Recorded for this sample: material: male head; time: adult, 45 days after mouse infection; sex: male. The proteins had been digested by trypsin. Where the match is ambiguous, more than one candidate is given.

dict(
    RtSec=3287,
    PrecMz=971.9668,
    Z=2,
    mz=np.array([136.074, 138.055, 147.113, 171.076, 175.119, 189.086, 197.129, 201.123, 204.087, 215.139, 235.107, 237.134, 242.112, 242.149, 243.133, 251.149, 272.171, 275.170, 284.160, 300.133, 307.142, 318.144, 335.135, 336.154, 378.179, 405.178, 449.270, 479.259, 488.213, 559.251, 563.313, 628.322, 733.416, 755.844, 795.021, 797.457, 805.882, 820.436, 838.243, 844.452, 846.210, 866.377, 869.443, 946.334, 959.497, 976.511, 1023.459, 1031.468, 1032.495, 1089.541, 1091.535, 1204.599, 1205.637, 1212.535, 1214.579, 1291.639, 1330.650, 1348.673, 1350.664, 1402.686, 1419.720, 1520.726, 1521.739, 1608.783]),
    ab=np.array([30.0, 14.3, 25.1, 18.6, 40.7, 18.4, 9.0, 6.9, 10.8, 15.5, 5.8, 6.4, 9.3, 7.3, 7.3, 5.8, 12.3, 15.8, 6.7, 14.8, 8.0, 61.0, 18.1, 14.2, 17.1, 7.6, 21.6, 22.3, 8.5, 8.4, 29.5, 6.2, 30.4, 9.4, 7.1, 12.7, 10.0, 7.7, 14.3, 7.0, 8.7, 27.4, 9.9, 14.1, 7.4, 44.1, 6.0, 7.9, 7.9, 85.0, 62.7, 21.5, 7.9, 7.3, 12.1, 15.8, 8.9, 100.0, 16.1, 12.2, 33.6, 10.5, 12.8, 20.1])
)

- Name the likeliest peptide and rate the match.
  1. STFSTAGSLDNEGLNSSKK | confident

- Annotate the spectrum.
  147.11 -> y1; 171.08 -> b2-H2O; 189.09 -> b2; 201.12 -> int. SL; 235.11 -> int. FS; 318.14 -> b3-H2O; 336.15 -> b3; 405.18 -> b4-H2O; 449.27 -> y4; 563.31 -> y5; 733.42 -> y7; 844.45 -> y8-H2O; 959.50 -> y9-NH3; 976.51 -> y9; 1091.54 -> y10; 1204.60 -> y11; 1291.64 -> y12; 1330.65 -> y13-H2O; 1348.67 -> y13; 1402.69 -> y14-NH3; 1419.72 -> y14; 1520.73 -> y15; 1521.74 -> y15 13C

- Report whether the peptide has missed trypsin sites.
  1, after K18.